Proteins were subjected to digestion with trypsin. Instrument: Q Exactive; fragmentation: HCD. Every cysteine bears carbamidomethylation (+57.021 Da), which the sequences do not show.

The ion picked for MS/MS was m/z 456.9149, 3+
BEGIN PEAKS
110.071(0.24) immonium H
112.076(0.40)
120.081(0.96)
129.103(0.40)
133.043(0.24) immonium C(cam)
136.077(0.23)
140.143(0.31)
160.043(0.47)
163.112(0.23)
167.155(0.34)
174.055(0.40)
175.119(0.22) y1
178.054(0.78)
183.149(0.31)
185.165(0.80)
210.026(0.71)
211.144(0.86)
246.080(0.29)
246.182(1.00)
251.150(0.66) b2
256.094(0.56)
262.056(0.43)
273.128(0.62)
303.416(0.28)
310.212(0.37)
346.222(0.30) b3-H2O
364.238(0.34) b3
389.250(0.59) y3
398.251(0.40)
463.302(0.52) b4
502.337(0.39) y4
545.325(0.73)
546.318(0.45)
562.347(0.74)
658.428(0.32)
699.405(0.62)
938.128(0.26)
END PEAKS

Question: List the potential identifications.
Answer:
- HLLVECDLLTR (0.99)

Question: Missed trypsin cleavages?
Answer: No.